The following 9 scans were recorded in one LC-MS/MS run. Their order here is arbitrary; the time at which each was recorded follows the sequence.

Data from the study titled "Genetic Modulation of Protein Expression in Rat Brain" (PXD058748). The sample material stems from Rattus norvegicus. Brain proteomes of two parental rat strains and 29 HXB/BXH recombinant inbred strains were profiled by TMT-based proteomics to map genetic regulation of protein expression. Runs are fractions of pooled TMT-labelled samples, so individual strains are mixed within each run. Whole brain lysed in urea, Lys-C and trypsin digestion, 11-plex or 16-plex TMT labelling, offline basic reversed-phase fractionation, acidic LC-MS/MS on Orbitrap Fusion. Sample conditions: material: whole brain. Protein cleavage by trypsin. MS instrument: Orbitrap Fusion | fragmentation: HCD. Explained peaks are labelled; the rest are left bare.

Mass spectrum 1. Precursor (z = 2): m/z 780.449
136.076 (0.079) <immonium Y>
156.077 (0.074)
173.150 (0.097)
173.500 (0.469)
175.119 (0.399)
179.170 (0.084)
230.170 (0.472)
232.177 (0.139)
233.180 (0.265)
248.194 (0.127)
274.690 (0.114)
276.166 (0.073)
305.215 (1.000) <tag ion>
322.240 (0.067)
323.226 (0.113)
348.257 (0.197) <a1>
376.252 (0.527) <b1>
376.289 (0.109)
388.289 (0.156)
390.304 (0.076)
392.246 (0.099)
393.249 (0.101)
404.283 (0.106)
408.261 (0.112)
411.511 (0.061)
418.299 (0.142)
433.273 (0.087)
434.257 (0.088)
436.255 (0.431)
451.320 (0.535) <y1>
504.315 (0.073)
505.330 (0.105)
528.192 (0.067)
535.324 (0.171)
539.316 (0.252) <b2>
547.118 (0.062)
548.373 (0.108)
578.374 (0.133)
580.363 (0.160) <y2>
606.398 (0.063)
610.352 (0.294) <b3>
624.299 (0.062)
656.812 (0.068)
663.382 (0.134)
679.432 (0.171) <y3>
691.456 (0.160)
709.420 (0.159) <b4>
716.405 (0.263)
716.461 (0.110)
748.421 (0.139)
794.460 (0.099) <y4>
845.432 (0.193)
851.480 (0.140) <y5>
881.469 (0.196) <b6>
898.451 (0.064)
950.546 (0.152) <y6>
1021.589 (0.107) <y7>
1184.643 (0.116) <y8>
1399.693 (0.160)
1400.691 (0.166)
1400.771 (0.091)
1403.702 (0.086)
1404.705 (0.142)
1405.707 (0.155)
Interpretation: (tmtpro)-AYAVGDVEK(tmtpro)
Assignment confidence: very high
RT (min): 42.4

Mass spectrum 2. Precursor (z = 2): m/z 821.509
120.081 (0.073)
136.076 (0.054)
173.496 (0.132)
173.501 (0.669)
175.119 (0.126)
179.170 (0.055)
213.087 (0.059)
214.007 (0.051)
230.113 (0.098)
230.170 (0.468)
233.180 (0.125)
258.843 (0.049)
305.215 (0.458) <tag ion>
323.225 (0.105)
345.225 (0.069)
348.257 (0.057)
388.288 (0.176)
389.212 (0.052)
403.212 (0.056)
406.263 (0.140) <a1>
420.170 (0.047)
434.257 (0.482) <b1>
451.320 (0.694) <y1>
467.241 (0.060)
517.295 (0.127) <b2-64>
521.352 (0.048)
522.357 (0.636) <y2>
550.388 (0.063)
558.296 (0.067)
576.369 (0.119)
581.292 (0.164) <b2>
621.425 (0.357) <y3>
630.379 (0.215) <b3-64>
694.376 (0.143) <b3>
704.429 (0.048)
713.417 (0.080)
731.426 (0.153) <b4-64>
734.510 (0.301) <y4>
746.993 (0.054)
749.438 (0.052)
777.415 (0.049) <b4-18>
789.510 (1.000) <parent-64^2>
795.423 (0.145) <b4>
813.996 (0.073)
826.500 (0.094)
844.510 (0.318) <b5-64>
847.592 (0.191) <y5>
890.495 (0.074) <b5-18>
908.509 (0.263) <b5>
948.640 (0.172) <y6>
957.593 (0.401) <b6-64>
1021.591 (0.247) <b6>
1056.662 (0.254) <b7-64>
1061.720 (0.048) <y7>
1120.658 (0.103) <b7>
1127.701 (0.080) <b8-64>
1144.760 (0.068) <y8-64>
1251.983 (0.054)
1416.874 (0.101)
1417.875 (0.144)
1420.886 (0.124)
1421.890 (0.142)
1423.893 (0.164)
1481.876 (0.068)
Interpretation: (tmtpro)-EM(ox)ITLLVAK(tmtpro)
Assignment confidence: very high
RT (min): 80.6

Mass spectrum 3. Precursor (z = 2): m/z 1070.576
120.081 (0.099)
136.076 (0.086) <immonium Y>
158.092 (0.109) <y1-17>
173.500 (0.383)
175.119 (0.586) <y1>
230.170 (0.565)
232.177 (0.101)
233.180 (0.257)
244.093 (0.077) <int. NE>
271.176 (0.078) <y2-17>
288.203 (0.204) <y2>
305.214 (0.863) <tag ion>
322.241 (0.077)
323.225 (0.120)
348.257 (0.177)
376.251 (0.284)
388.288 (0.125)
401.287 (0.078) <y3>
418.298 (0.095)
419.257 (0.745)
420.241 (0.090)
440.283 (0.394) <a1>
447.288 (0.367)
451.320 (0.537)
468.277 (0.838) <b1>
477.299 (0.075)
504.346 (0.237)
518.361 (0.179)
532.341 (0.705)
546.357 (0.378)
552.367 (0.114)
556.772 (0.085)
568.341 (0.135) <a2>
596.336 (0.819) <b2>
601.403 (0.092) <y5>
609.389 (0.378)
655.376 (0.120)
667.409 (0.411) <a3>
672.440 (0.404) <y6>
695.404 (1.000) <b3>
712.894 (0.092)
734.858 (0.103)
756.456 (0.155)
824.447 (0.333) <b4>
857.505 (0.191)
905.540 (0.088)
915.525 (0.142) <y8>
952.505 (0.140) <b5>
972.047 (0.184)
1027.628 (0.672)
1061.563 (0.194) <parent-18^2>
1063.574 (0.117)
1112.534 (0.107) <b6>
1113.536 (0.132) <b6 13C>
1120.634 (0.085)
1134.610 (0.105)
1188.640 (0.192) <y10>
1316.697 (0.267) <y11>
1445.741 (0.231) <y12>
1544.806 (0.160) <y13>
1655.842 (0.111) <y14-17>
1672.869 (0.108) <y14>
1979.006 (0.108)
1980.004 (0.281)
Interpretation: (tmtpro)-YQVEQC(cam)INEASIIIR
Assignment confidence: very high
RT (min): 89.3

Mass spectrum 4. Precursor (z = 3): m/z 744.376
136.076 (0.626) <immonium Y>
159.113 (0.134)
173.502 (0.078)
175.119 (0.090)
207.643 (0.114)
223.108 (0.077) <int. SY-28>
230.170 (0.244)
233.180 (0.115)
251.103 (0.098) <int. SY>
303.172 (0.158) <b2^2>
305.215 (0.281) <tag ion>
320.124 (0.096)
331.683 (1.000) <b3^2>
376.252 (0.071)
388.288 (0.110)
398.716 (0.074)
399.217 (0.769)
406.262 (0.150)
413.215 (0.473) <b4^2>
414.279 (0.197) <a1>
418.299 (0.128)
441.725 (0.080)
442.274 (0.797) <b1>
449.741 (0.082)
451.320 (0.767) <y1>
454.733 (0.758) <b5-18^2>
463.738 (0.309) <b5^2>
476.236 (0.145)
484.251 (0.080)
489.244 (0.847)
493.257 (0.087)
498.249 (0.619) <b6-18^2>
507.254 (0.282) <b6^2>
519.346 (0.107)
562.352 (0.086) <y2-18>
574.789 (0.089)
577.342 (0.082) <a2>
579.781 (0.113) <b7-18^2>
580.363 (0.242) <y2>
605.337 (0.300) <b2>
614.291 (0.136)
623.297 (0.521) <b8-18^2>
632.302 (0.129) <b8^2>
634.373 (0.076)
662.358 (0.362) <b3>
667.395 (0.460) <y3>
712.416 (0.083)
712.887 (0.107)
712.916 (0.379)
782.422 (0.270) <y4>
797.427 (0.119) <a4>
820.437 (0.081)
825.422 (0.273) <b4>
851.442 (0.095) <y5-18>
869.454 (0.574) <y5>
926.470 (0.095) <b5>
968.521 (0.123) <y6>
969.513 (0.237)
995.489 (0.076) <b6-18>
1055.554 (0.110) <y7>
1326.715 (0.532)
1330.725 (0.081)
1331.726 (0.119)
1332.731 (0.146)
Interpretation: (tmtpro)-HYGYTSYSVSDSEK(tmtpro)
Assignment confidence: very high
RT (min): 36.1

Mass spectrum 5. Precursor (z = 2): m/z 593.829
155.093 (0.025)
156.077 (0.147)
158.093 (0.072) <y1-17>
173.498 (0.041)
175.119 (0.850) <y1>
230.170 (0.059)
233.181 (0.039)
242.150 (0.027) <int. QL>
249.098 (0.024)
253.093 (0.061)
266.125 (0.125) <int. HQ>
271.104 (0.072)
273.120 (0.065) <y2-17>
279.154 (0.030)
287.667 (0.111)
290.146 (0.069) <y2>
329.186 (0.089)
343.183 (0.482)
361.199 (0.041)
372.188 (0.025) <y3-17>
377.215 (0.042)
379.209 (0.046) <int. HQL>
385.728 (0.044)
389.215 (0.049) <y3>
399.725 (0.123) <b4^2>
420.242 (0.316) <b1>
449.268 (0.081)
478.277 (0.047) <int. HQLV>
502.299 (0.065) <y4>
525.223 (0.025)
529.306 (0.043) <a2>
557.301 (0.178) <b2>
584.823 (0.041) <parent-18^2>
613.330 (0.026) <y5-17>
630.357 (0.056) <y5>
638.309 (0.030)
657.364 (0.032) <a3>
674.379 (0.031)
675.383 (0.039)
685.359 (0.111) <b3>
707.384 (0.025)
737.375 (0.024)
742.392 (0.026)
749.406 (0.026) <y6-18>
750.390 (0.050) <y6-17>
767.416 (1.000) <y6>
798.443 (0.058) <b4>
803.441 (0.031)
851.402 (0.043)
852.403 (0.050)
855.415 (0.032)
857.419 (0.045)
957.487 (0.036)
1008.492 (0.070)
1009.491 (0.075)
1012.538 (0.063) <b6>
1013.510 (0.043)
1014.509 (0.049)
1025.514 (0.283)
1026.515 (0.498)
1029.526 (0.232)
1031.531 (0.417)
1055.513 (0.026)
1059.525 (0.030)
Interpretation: (tmtpro)-DHQLVDR
Assignment confidence: very high
RT (min): 14.0

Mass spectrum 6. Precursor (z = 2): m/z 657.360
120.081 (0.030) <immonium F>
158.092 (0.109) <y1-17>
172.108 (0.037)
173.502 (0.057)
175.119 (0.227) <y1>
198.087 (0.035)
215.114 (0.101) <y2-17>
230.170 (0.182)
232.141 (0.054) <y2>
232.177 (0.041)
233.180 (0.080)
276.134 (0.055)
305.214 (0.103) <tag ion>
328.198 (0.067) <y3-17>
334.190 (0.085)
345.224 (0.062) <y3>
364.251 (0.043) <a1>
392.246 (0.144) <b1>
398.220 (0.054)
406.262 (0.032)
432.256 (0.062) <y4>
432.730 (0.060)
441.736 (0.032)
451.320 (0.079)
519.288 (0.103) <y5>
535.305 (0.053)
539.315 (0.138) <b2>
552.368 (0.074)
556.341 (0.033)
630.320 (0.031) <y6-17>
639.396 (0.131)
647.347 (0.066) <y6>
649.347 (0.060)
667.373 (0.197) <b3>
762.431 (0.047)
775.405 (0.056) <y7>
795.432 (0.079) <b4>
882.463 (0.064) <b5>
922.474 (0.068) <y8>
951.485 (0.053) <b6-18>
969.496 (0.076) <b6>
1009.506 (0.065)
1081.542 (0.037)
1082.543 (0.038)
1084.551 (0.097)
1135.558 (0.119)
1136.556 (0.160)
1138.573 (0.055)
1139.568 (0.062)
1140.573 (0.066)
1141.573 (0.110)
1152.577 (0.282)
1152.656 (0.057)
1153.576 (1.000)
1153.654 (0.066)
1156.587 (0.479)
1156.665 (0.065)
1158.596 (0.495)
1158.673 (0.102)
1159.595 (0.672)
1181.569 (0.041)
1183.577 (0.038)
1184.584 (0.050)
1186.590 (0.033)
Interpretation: (tmtpro)-SFQQSSLGR
Assignment confidence: very high
RT (min): 25.0

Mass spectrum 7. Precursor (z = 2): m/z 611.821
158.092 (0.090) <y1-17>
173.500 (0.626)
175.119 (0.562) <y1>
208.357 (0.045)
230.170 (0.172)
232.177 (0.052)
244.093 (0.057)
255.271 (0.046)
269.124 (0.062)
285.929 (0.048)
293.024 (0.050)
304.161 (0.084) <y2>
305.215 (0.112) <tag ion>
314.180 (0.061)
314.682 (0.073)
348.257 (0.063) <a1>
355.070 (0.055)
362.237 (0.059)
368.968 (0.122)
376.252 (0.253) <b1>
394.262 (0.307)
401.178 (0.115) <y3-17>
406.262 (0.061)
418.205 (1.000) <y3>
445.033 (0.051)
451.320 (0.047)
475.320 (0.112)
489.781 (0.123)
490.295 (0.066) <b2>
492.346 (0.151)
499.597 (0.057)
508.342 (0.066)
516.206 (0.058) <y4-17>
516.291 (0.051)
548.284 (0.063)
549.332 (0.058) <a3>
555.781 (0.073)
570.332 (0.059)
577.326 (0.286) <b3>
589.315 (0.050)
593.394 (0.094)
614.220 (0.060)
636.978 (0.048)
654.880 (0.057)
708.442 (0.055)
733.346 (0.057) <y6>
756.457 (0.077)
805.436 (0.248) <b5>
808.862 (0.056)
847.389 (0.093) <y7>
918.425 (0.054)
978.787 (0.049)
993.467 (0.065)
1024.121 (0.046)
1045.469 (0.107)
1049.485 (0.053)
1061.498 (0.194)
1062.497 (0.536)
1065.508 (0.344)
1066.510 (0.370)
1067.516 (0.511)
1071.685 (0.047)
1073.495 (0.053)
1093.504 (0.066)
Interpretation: (tmtpro)-ANSLDNER
Assignment confidence: very high
RT (min): 15.4

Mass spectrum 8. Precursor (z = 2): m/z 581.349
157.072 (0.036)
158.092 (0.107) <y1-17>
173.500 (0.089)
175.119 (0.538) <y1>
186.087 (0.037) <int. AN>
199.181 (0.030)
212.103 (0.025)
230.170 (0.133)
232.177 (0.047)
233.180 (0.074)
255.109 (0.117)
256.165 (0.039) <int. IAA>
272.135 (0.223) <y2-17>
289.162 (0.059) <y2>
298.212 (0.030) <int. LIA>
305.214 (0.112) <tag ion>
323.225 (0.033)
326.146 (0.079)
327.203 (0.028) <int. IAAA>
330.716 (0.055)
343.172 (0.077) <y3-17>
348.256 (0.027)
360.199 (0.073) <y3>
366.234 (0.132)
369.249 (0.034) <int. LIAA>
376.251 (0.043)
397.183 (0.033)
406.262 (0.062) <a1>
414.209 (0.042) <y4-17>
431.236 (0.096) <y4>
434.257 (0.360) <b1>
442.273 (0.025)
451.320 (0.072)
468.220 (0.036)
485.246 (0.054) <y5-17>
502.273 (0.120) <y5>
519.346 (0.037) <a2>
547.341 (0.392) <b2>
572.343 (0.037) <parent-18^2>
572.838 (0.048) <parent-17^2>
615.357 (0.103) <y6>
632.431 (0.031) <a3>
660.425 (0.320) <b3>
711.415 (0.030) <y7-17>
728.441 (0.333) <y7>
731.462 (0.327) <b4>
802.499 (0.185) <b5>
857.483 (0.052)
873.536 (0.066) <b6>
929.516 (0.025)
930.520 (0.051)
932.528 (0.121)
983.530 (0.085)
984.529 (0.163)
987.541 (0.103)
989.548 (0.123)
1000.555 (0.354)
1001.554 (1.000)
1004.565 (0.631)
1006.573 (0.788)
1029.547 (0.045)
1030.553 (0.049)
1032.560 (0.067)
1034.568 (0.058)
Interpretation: (tmtpro)-ELIAAANR
Assignment confidence: very high
RT (min): 32.1

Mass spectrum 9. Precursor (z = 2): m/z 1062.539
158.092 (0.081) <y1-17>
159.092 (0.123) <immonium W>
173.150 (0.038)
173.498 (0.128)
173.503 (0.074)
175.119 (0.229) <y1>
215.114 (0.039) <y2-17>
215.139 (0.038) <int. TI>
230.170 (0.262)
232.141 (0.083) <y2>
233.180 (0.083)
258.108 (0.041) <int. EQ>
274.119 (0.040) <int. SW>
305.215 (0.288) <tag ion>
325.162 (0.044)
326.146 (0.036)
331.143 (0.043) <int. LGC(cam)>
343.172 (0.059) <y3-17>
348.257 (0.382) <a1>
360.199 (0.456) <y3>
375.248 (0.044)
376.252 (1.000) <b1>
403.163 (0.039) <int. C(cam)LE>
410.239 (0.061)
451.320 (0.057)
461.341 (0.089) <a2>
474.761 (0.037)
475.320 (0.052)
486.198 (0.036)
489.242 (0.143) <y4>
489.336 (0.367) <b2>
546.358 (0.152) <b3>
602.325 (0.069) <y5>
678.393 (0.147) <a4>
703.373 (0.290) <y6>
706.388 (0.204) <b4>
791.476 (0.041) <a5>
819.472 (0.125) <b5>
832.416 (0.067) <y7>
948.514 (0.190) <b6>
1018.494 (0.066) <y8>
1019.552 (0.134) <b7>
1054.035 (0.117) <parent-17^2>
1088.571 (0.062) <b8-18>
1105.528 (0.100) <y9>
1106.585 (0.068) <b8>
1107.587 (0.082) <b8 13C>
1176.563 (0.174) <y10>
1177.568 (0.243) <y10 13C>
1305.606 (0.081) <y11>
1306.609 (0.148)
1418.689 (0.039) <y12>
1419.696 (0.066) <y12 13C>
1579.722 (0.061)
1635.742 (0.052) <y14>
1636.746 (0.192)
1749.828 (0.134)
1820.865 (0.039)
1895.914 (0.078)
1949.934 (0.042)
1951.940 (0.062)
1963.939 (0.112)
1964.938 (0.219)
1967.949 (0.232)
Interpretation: (tmtpro)-ALGC(cam)LEASWETIEQGR
Assignment confidence: very high
RT (min): 93.7